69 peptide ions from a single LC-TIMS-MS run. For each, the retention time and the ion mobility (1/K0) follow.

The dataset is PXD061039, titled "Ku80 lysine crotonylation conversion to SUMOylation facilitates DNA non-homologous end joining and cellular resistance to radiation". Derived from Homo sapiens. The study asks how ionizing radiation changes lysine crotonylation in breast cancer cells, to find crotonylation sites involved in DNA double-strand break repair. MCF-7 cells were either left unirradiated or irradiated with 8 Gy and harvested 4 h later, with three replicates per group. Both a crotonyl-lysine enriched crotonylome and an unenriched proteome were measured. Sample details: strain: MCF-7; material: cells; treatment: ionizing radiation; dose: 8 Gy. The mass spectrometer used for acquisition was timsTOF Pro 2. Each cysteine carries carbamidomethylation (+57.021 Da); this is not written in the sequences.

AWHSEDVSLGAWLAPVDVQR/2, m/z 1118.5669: 66.7 min, 1/K0 1.249
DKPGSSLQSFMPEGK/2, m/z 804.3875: 31.5 min, 1/K0 1.067
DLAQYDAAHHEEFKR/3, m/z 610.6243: 9.9 min, 1/K0 0.882
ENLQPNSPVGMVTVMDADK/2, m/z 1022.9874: 52.5 min, 1/K0 1.183
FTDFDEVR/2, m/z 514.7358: 23.8 min, 1/K0 0.861
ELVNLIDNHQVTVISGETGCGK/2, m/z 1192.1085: 49.4 min, 1/K0 1.283
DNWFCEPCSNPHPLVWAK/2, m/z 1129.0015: 55.5 min, 1/K0 1.239
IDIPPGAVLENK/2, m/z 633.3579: 40.2 min, 1/K0 0.951
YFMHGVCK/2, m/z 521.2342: 8.1 min, 1/K0 0.868
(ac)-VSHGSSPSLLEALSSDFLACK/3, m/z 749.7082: 82.7 min, 1/K0 1.037
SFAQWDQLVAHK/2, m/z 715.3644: 39.7 min, 1/K0 1.017
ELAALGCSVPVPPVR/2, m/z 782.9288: 52.6 min, 1/K0 1.042
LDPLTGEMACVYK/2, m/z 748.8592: 48.1 min, 1/K0 1.016
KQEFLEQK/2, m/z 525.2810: 4.2 min, 1/K0 0.881
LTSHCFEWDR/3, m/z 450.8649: 18.6 min, 1/K0 0.760
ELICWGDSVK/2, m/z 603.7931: 38.3 min, 1/K0 0.927
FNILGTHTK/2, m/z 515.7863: 16.5 min, 1/K0 0.894
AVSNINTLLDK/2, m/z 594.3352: 32.1 min, 1/K0 0.917
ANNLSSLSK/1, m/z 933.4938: 6.9 min, 1/K0 1.123
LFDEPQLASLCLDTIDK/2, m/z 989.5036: 72.7 min, 1/K0 1.196
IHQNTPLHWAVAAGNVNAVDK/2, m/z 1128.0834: 31.2 min, 1/K0 1.246
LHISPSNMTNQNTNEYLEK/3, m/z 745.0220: 29.1 min, 1/K0 0.953
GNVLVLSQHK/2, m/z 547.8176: 10.0 min, 1/K0 0.900
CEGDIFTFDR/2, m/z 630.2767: 42.8 min, 1/K0 0.920
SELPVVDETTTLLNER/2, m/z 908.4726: 67.0 min, 1/K0 1.128
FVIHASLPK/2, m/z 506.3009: 25.5 min, 1/K0 0.888
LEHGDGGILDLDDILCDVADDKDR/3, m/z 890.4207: 76.0 min, 1/K0 1.058
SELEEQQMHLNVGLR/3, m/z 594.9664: 34.7 min, 1/K0 0.850
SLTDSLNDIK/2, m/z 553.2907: 32.1 min, 1/K0 0.917
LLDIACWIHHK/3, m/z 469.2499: 45.0 min, 1/K0 0.767
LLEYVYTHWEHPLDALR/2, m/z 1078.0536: 64.6 min, 1/K0 1.288
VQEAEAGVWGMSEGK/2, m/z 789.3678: 29.1 min, 1/K0 1.028
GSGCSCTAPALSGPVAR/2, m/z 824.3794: 18.1 min, 1/K0 1.050
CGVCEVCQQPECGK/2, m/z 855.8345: 8.9 min, 1/K0 1.045
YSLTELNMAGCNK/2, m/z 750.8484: 36.0 min, 1/K0 1.028
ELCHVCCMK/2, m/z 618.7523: 6.7 min, 1/K0 0.951
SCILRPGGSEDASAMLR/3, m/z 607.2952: 29.7 min, 1/K0 0.838
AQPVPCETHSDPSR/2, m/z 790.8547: 5.8 min, 1/K0 1.024
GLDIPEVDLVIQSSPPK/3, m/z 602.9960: 71.9 min, 1/K0 0.915
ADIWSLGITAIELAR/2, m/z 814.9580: 84.9 min, 1/K0 1.176
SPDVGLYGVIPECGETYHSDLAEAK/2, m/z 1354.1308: 52.5 min, 1/K0 1.345
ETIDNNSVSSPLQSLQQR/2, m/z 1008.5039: 40.0 min, 1/K0 1.171
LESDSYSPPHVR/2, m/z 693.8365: 11.4 min, 1/K0 0.982
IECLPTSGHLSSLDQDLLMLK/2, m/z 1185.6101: 68.4 min, 1/K0 1.319
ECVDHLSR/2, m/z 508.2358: 0.6 min, 1/K0 0.852
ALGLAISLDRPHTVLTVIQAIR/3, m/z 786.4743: 72.5 min, 1/K0 1.009
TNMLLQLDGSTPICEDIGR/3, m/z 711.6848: 81.0 min, 1/K0 0.910
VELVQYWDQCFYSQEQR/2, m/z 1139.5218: 66.8 min, 1/K0 1.244
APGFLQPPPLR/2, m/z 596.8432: 45.1 min, 1/K0 0.921
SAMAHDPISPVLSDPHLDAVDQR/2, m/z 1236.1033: 43.5 min, 1/K0 1.316
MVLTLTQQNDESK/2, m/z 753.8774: 26.2 min, 1/K0 1.036
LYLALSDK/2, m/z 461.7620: 30.5 min, 1/K0 0.834
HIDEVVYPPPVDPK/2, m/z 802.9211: 30.1 min, 1/K0 1.134
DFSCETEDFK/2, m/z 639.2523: 24.5 min, 1/K0 0.950
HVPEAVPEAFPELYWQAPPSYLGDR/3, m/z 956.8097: 74.3 min, 1/K0 0.995
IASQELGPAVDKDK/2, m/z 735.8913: 10.2 min, 1/K0 1.035
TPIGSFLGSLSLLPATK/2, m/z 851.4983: 82.1 min, 1/K0 1.152
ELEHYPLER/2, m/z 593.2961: 13.8 min, 1/K0 0.934
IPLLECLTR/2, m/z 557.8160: 53.8 min, 1/K0 0.895
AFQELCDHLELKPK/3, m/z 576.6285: 30.5 min, 1/K0 0.859
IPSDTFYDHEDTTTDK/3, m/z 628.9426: 18.7 min, 1/K0 0.849
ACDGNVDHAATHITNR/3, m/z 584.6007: 6.1 min, 1/K0 0.910
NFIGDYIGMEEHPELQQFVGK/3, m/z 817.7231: 69.0 min, 1/K0 0.963
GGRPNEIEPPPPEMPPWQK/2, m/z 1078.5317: 38.0 min, 1/K0 1.175
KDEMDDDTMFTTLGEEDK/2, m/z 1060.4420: 42.2 min, 1/K0 1.205
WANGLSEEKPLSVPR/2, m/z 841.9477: 30.6 min, 1/K0 1.135
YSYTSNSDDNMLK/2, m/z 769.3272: 19.9 min, 1/K0 1.034
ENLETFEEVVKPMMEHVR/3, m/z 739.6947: 61.0 min, 1/K0 0.981
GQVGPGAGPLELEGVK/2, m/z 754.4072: 39.2 min, 1/K0 1.033